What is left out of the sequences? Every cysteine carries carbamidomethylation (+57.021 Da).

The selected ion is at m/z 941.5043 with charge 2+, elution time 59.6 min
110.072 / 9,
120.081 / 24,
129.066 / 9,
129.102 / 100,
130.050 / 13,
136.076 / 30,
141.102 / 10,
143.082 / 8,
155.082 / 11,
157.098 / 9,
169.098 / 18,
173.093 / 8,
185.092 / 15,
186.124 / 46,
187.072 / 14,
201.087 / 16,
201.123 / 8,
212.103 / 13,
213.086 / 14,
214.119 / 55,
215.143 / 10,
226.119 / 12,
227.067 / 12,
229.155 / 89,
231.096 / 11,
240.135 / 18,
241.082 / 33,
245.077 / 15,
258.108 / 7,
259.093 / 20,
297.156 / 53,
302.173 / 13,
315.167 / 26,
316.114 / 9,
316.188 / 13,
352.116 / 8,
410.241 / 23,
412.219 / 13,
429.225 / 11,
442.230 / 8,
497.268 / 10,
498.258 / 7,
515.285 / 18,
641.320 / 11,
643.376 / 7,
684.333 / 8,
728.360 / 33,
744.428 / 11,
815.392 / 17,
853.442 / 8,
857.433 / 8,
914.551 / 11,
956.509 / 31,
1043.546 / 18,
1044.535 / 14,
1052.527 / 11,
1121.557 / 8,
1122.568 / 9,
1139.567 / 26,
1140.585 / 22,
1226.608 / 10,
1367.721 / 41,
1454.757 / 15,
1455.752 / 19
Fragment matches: 229.155 = y2+; 316.188 = y3+; 643.376 = y6+; 744.428 = y7+; 956.509 = y9+; 1043.546 = y10+; 1454.757 = y14+; 214.119 = b2+; 315.167 = b3+; 515.285 = b5+; 1367.721 = b13+; 297.156 = b3-H2O+; 410.241 = b4-H2O+; 497.268 = b5-H2O+; 498.258 = b5-NH3+; 1121.557 = b11-NH3+; 186.124 = a2+; 302.173 = internal TLS; 412.219 = internal LSPN; 442.230 = internal PDTK; 1122.568 = b11-NH3+ 13C; 1455.752 = y14+ 13C
Matches:
1. NVTLSPNLSPDTKQASPL (prob. 99%)
Chemical formula: C81H136N22O29
Precursor mass error: +5.1 ppm
Share of listed intensity explained: 44%
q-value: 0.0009
Organism: Homo sapiens
Measured neutral mass: 1880.994 Da
Order not shown by the fragments: N1-V2, P6-L8, P10-D11, Q14-A15, P17-L18

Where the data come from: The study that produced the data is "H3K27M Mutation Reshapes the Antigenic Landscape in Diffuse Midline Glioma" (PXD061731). Sample organism: Homo sapiens. Experimental condition: strain: BT245; material: cells; genotype: H3K27M knockout (mutant H3F3A allele disrupted); health: diffuse midline glioma, H3K27-altered; treatment: untreated; medium: tumour stem medium; extract: HLA class I immunoprecipitation (W6/32). The analysis was done without digesting the sample with a protease. Data were collected with HCD fragmentation on Orbitrap Exploris 480.